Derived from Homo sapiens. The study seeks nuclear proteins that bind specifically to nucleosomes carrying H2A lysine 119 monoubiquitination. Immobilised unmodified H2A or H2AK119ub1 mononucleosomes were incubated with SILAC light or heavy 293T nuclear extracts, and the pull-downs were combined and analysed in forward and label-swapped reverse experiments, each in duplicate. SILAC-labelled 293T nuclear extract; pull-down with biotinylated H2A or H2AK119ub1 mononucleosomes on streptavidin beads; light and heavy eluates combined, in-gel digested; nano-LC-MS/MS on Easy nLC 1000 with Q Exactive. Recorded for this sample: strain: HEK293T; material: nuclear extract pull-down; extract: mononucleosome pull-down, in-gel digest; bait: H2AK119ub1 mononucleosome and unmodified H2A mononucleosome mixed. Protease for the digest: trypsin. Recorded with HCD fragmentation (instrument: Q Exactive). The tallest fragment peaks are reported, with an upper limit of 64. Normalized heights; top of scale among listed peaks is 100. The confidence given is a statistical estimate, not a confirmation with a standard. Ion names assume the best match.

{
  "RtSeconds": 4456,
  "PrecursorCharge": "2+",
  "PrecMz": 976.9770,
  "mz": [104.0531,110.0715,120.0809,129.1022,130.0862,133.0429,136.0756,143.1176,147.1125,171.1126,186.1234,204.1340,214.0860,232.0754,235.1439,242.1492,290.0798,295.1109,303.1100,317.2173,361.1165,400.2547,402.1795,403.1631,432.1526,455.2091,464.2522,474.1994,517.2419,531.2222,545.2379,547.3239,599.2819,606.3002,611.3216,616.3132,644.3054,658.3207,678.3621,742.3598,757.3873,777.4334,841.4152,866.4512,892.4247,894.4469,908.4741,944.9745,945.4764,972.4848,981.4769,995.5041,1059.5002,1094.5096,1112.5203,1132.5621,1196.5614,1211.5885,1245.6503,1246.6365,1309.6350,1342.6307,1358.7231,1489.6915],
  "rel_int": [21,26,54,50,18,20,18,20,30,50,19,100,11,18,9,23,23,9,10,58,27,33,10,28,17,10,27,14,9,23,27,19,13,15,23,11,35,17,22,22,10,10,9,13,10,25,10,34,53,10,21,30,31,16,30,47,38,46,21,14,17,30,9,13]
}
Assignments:
- 147.1125: y1 +K
- 204.1340: y2 +G
- 317.2173: y3 +L
- 464.2522: y4 +M[+15.9949]
- 611.3216: y5 +F
- 742.3598: y6 +M
- 1059.5002: y9 +SMV
- 1196.5614: y10 +H
- 1309.6350: y11 +L
- 171.1126: b2 +VA
- 242.1492: b3 +A
- 402.1795: b4 +C[+57.0215]
- 531.2222: b5 +E
- 644.3054: b6 +L
- 757.3873: b7 +L
- 894.4469: b8 +H
- 981.4769: b9 +S
- 1112.5203: b10 +M
- 1211.5885: b11 +V
- 606.3002: b11(2+)
- 1342.6307: b12 +M
- 1489.6915: b13 +F
- 129.1022: y1-H2O
- 130.0862: y1-NH3
- 186.1234: y2-H2O
- 400.2547: y4-CH4SO
- 547.3239: y5-CH4SO
- 678.3621: y6-CH4SO
- 777.4334: y7-CH4SO
- 908.4741: y8-CH4SO
- 995.5041: y9-CH4SO
- 1132.5621: y10-CH4SO
- 1245.6503: y11-CH4SO
- 1358.7231: y12-CH4SO
- 1094.5096: b10-H2O
- 143.1176: a2
- 616.3132: a6
- 866.4512: a8
- 944.9745: prec-CH4SO(2+)
- 232.0754: internal-AC[+57.0215]
- 290.0798: internal-C[+57.0215]E
- 295.1109: internal-FM[+15.9949]
- 303.1100: internal-AAC[+57.0215]
- 361.1165: internal-AC[+57.0215]E
- 403.1631: internal-C[+57.0215]EL
- 432.1526: internal-AAC[+57.0215]E
- 455.2091: internal-HSMV
- 474.1994: internal-AC[+57.0215]EL
- 104.0531: imm(M)
- 110.0715: imm(H)
- 120.0809: imm(F)
- 133.0429: imm(C(cam))
- 945.4764: prec-CH4SO(2+) iso1
Peptide: VAAC[+57.0215]ELLHSMVMFM[+15.9949]LGK [almost certain]
Mods: carbamidomethylation on C4 and oxidation on M14
Elemental formula: C85H141N21O23S4
Monoisotopic mass: 1951.9392 Da
Matched intensity: 90%
Bond coverage: 15 of 16
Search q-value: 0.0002
Protein match: DNA-dependent protein kinase catalytic subunit (PRKDC, P78527)
Protein positions: 928-944
Protein's organism: Homo sapiens